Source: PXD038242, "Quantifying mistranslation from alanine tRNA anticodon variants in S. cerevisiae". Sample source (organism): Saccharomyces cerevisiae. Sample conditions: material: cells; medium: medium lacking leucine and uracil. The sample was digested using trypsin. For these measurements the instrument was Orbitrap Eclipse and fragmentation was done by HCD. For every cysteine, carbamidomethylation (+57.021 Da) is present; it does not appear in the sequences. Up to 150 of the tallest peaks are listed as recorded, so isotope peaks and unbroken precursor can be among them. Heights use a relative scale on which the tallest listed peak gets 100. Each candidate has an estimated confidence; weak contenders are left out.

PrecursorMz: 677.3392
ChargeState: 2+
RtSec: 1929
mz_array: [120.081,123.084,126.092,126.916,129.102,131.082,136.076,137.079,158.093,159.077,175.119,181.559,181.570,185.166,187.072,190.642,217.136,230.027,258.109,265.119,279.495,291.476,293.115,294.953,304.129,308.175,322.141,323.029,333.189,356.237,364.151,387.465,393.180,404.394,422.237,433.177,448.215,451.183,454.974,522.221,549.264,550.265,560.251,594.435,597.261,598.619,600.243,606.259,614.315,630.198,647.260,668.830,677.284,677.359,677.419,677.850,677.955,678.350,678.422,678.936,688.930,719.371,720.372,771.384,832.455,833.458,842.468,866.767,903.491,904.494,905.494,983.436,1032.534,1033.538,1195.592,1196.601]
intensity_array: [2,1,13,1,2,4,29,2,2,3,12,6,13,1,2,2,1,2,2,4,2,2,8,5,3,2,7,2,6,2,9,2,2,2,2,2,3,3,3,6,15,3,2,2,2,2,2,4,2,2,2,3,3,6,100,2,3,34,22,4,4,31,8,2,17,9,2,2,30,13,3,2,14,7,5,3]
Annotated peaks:
* 175.119 = y1 +R
* 333.189 = y3 +SA
* 448.215 = y4 +D
* 549.264 = y5 +T
* 719.371 = y6 +K[+42.0106]
* 832.455 = y7 +I
* 903.491 = y8 +A
* 1032.534 = y9 +E
* 1195.592 = y10 +Y
* 159.077 = b2 +SA
* 322.141 = b3 +Y
* 451.183 = b4 +E
* 522.221 = b5 +A
* 158.093 = y1-17
* 304.129 = b3-18
* 433.177 = b4-18
* 131.082 = a2
* 668.830 = p-17(2+)
* 265.119 = internal-YE-28
* 293.115 = internal-YE
* 364.151 = internal-AYE
* 126.092 = imm K(ac)-17
* 136.076 = imm Y
* 137.079 = imm Y isotope
* 550.265 = y5 isotope
* 720.372 = y6 isotope
* 833.458 = y7 isotope
* 904.494 = y8 isotope
* 905.494 = y8 2nd isotope
* 1033.538 = y9 isotope
* 1196.601 = y10 isotope
Proposed sequence: SAYEAIK[+42.0106]TDSAR
Probability correct: 0.99
Modified residues: acetylation on K7; Chemical formula: C57H92N16O22; Calculated monoisotopic mass: 1352.6572 Da; Backbone bonds with an ion: 9 of 11; Species: Saccharomyces cerevisiae; Observed mass: 1352.664 Da; Specificity: one end was not made by the enzyme; Order not shown by the fragments: S1-A2, S10-A11